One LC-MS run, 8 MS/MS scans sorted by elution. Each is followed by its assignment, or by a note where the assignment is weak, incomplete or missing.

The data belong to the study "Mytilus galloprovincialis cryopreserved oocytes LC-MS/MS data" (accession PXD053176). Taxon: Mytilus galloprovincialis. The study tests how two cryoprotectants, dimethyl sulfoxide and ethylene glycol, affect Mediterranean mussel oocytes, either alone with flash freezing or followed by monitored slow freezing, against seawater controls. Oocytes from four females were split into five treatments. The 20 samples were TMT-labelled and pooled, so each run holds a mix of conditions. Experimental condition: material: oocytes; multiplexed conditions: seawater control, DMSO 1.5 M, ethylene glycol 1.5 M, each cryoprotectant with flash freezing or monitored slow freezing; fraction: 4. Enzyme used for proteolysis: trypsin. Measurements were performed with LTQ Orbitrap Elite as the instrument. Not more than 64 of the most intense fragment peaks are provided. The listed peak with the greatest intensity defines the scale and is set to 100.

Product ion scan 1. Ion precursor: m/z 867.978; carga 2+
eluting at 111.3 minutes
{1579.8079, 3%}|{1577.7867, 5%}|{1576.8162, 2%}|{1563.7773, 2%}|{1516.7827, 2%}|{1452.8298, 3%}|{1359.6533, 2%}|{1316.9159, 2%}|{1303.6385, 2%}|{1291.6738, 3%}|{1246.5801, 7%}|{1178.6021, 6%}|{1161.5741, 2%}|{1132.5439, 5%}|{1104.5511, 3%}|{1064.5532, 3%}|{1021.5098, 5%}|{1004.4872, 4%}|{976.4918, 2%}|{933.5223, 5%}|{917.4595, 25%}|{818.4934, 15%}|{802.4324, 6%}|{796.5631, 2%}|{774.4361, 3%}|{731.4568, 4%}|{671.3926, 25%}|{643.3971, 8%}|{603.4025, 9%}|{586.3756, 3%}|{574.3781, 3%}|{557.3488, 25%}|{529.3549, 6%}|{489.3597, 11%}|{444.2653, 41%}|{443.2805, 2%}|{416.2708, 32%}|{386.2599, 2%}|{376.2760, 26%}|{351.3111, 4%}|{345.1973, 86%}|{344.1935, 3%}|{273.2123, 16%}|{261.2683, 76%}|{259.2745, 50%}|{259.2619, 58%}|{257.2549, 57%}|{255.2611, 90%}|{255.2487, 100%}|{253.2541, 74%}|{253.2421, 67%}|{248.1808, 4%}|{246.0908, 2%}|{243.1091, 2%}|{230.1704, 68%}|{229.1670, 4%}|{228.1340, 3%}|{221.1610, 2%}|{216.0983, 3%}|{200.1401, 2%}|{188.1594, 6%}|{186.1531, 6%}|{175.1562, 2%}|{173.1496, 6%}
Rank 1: [TMT6plex]-DVINMDSQNLK[TMT6plex], 99%
PTMs: a TMT 6/10/11-plex tag on the N-terminus and a TMT 6/10/11-plex tag on K11; Elemental formula: C68[13C]8H129N17[15N]2O24S; Intensity explained: 38%; Bonds covered: 10 of 10; Species: Mytilus galloprovincialis; Observed mass: 1733.941 Da; Termini: one end was not made by the enzyme
Identified fragments:
intact tag: 230.1704
b1: 345.1973
y1: 376.2760
a2: 416.2708
b2: 444.2653
y2: 489.3597
a3: 529.3549
b3: 557.3488
y3-17: 586.3756
y3: 603.4025
a4: 643.3971
b4: 671.3926
y4: 731.4568
a5: 774.4361
b5: 802.4324
y5: 818.4934
b6: 917.4595
y6: 933.5223
a7: 976.4918
b7: 1004.4872
y7: 1064.5532
a8: 1104.5511
b8: 1132.5439
y8-17: 1161.5741
y8: 1178.6021

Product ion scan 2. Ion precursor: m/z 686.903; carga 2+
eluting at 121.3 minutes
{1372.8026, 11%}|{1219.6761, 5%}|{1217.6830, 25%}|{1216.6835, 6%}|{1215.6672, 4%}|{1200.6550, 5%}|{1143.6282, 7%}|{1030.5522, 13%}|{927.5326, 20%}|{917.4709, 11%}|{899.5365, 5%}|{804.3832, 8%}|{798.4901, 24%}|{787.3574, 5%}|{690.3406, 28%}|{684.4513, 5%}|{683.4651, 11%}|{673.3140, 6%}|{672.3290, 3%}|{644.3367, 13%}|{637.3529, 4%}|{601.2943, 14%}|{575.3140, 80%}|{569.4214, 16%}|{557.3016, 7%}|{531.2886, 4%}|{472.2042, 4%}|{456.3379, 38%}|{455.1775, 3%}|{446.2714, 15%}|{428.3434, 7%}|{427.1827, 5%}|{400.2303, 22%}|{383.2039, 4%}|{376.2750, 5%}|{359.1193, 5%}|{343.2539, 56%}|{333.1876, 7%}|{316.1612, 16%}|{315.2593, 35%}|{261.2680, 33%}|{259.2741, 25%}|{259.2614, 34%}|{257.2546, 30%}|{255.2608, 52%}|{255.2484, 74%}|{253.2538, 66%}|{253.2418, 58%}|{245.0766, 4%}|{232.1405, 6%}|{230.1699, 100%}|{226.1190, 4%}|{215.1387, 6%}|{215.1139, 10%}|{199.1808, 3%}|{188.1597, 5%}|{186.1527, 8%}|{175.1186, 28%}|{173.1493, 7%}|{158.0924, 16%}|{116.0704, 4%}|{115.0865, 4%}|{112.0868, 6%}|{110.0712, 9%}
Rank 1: [TMT6plex]-LILNN[Deamidated]EITGR, 99%
PTMs: a TMT 6/10/11-plex tag on the N-terminus and deamidation on N5; Elemental formula: C57[13C]4H106N15[15N]O19; Intensity explained: 53%; Bonds covered: 9 of 9; Species: Mytilus galloprovincialis; Observed mass: 1371.791 Da
Identified fragments:
imm. R-17: 112.0868
y1-17: 158.0924
y1: 175.1186
y2-17: 215.1139
int(IT): 215.1387
intact tag: 230.1699
y2: 232.1405
int(N[Deamidated]E): 245.0766
a1: 315.2593
y3-17: 316.1612
y3: 333.1876
b1: 343.2539
int(NN[Deamidated]E): 359.1193
a2: 428.3434
y4: 446.2714
b2: 456.3379
int(LNN[Deamidated]E): 472.2042
y5-18: 557.3016
b3: 569.4214
y5: 575.3140
y6-18: 672.3290
y6-17: 673.3140
b4: 683.4651
y6: 690.3406
y7-17: 787.3574
b5: 798.4901
y7: 804.3832
a6: 899.5365
y8: 917.4709
b6: 927.5326
y9: 1030.5522
parent: 1372.8026

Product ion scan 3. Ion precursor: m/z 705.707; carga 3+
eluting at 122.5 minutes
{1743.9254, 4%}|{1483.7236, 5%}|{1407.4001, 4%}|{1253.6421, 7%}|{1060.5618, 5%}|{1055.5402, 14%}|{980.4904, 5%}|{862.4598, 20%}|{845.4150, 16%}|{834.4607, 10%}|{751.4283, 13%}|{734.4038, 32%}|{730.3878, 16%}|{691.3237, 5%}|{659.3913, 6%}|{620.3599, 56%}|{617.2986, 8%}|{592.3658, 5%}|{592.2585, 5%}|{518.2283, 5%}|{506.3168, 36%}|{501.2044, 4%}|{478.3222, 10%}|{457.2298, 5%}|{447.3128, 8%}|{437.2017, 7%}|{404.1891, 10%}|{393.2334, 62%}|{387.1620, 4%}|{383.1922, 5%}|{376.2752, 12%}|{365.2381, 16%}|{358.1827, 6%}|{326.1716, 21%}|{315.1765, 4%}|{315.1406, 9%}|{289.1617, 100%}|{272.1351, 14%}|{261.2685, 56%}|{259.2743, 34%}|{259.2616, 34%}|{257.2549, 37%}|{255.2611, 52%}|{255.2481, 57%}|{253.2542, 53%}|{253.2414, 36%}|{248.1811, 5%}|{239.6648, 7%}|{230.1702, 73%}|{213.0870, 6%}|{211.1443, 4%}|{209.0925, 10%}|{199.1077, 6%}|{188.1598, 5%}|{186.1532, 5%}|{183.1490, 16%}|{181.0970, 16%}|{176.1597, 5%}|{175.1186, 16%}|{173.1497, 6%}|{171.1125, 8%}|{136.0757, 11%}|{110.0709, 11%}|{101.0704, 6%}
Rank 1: [TMT6plex]-YINNQPTPIDIVNN[Deamidated]NR, 99%
PTMs: a TMT 6/10/11-plex tag on the N-terminus and deamidation on N14; Elemental formula: C89[13C]4H148N25[15N]O30; Intensity explained: 55%; Bonds covered: 13 of 15; Species: Mytilus galloprovincialis; Observed mass: 2114.099 Da
Identified fragments:
imm. Q: 101.0704
imm. Y: 136.0757
int(PT-28): 171.1125
y1: 175.1186
int(PT-18): 181.0970
int(PI-28): 183.1490
int(PT): 199.1077
int(PI): 211.1443
intact tag: 230.1702
y2-17: 272.1351
y2: 289.1617
int(PID): 326.1716
a1: 365.2381
y3-17: 387.1620
b1: 393.2334
y3: 404.1891
a2: 478.3222
y4-17: 501.2044
b2: 506.3168
y4: 518.2283
a3: 592.3658
y5: 617.2986
b3: 620.3599
y6: 730.3878
b4: 734.4038
a5: 834.4607
y7: 845.4150
b5: 862.4598
y9: 1055.5402
b7: 1060.5618
y11: 1253.6421

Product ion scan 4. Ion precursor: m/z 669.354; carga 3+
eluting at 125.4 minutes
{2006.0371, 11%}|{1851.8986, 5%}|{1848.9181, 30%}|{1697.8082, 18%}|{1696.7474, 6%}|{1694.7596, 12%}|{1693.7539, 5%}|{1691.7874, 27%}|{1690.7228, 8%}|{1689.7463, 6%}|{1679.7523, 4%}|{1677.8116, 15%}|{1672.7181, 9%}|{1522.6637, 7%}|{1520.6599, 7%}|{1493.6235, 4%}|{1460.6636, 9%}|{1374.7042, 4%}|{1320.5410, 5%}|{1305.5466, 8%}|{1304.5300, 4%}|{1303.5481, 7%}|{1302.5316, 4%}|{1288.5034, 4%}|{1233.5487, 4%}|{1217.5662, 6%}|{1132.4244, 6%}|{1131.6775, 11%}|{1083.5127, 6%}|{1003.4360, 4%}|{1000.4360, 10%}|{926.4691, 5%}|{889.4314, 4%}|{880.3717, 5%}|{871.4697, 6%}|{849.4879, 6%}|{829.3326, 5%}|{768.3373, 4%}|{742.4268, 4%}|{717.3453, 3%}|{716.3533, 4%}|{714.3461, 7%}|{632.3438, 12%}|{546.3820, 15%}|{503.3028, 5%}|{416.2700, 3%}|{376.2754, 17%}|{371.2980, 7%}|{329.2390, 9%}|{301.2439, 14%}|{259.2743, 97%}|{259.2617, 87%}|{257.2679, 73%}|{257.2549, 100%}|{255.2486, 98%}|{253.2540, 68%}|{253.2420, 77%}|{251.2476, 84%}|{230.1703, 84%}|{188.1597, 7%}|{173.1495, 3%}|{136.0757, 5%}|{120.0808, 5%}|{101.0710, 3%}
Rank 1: [TMT6plex]-VSSELQFDSTDGIK[TMT6plex], carrying a sodium ion in place of a proton (+21.982 Da) at an undetermined site, 40%; or another sequence or form, 60%
Observed mass: 2005.040 Da
Identified fragments:
imm. Q: 101.0710
imm. F: 120.0808
intact tag: 230.1703
a1: 301.2439
b1: 329.2390
y1: 376.2754
b2: 416.2700
b3: 503.3028
y3: 546.3820
b4: 632.3438
y6: 849.4879
y10: 1374.7042
b11: 1460.6636
y13: 1677.8116
parent: 2006.0371

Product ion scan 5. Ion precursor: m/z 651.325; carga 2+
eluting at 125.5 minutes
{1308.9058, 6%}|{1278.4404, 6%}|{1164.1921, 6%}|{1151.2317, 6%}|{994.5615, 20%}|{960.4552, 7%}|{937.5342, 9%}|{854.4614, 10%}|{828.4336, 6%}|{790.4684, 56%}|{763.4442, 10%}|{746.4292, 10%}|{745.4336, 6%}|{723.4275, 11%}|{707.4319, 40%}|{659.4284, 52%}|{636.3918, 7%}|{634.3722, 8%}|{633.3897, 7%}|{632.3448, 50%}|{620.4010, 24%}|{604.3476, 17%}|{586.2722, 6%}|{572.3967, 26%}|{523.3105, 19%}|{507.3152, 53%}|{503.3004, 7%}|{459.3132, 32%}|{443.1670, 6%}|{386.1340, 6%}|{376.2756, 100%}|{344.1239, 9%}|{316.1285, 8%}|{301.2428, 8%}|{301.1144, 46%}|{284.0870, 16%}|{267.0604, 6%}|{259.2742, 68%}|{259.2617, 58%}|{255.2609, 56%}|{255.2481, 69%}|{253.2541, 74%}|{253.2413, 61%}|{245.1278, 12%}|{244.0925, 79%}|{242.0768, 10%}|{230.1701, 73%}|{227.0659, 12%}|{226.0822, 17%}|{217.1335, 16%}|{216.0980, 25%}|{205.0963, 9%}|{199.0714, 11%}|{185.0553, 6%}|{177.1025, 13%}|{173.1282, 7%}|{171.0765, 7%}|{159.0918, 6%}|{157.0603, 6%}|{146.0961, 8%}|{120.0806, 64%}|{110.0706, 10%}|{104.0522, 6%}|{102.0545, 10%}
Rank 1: NEGFM[Oxidation]SLMK[TMT6plex], 99%
PTMs: oxidation on M5 and a TMT 6/10/11-plex tag on K9; Elemental formula: C53[13C]4H93N12[15N]O17S2; Intensity explained: 44%; Bonds covered: 7 of 8; Species: Mytilus galloprovincialis; Observed mass: 1300.635 Da
Identified fragments:
imm. E: 102.0545
imm. M: 104.0522
imm. F: 120.0806
a2: 216.0980
b2-18: 226.0822
b2-17: 227.0659
intact tag: 230.1701
b2: 244.0925
b3-17: 284.0870
b3: 301.1144
y1: 376.2756
y2: 507.3152
y3: 620.4010
y4: 707.4319
y5-64: 790.4684
y5: 854.4614
y6-64: 937.5342
y7-64: 994.5615

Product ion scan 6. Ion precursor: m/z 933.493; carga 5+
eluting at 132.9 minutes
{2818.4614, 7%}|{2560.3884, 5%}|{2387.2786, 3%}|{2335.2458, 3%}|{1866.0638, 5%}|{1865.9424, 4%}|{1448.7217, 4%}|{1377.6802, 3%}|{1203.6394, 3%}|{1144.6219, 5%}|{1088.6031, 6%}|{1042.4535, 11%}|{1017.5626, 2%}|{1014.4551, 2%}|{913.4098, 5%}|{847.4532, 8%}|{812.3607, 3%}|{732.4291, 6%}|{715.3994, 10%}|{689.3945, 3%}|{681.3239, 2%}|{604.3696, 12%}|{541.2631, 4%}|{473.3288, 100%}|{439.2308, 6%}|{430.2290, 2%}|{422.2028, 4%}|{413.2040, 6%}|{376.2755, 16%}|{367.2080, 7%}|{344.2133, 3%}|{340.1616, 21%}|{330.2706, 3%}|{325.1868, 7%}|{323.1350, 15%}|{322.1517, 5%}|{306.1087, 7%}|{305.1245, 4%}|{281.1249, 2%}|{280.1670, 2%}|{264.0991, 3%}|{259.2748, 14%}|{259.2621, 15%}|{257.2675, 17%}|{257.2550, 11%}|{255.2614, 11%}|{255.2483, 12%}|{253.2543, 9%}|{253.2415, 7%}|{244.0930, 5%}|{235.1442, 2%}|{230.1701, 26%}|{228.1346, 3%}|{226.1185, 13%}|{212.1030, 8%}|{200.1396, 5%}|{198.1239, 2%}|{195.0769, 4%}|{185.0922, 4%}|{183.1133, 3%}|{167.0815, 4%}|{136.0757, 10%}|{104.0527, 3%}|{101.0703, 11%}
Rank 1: NPQVYTNGLQADVHDK[TMT6plex]PDQLEK[TMT6plex]PLTMQPSLDQMPK[TMT6plex], 90%
PTMs: a TMT 6/10/11-plex tag on K16, a TMT 6/10/11-plex tag on K22 and a TMT 6/10/11-plex tag on K35; Elemental formula: C196[13C]12H335N50[15N]3O63S2; Intensity explained: 62%; Bonds covered: 10 of 34; Species: Mytilus galloprovincialis; Observed mass: 4662.429 Da
Identified fragments:
imm. Q: 101.0703
imm. M: 104.0527
imm. Y: 136.0757
int(PS-18): 167.0815
int(PS): 185.0922
b2-17: 195.0769
int(PQ-28): 198.1239
int(QV-28): 200.1396
b2: 212.1030
int(PQ): 226.1185
int(QV): 228.1346
intact tag: 230.1701
int(DQ): 244.0930
b3-18: 322.1517
b3-17: 323.1350
int(PQV): 325.1868
b3: 340.1616
y1: 376.2755
int(PSLD): 413.2040
b4-17: 422.2028
b4: 439.2308
y2: 473.3288
int(PSLDQ): 541.2631
y3: 604.3696
y4-17: 715.3994
y4: 732.4291
y5: 847.4532
y22(3+): 1088.6031
y8: 1144.6219

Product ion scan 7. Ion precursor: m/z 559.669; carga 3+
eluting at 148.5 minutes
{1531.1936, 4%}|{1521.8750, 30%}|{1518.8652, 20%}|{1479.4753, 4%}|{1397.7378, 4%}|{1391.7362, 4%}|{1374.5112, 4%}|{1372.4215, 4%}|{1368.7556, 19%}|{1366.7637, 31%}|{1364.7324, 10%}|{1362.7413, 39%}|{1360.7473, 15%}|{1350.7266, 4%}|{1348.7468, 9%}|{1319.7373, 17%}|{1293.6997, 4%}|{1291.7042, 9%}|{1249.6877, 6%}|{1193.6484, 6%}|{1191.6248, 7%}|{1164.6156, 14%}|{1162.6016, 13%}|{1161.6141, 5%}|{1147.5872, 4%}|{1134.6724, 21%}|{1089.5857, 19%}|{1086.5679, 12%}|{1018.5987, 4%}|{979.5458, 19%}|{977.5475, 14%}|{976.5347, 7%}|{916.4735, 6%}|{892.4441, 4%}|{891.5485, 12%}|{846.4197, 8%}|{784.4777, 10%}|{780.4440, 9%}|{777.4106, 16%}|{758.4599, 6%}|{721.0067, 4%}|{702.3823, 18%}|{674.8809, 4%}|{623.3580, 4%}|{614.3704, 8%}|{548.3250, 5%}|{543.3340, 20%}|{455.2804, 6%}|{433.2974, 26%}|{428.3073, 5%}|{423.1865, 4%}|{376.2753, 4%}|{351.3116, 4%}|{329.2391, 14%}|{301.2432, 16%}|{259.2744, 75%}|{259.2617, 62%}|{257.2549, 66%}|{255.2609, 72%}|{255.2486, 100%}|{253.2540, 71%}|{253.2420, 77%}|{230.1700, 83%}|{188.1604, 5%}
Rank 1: [TMT6plex]-VVDALGIPIDGK[TMT6plex], carrying a sodium ion in place of a proton (+21.982 Da) at an undetermined site, 40%; or another sequence or form, 60%
Observed mass: 1675.985 Da
Identified fragments:
intact tag: 230.1700
a1: 301.2432
b1: 329.2391
y1: 376.2753
b2: 428.3073
y2: 433.2974
b3: 543.3340
b4: 614.3704
y11(2+): 674.8809
y5: 780.4440
b6: 784.4777
y9: 1134.6724
y10: 1249.6877

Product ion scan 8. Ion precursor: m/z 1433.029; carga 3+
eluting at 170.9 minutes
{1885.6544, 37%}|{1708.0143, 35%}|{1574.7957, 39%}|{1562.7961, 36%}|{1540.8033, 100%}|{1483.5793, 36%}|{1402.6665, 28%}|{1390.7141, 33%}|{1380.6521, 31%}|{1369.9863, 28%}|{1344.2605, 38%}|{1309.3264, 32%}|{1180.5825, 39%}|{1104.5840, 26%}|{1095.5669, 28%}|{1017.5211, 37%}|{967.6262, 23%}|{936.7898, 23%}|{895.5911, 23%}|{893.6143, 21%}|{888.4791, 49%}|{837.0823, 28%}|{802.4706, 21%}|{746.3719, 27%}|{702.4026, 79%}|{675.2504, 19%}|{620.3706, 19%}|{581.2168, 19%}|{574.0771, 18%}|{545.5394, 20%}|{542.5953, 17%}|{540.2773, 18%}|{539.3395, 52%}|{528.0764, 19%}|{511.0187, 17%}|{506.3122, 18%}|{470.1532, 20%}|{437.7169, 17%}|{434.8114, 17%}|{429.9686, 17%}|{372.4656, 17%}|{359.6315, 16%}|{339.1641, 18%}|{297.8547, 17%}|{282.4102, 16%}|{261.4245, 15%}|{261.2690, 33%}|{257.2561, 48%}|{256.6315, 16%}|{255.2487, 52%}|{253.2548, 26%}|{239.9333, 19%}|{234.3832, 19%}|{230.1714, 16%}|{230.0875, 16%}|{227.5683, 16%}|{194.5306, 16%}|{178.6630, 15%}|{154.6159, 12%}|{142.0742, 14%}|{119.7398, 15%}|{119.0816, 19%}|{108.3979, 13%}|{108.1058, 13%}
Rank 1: [TMT6plex]-IRPSQVTVEEGN[Deamidated]GYTLTC[Carbamidomethyl]EADGDPSPLYEWYYK[TMT6plex], 90%
PTMs: a TMT 6/10/11-plex tag on the N-terminus, deamidation on N12, carbamidomethylation on C18 and a TMT 6/10/11-plex tag on K33; Elemental formula: C187[13C]8H288N42[15N]2O63S; Intensity explained: 29%; Bonds covered: 10 of 32; Species: Mytilus galloprovincialis; Observed mass: 4296.065 Da
Identified fragments:
intact tag: 230.1714
b7(2+): 506.3122
y2: 539.3395
b9(2+): 620.3706
y3: 702.4026
y4: 888.4791
y5: 1017.5211
y6: 1180.5825
y8: 1390.7141
b12: 1540.8033
y10: 1574.7957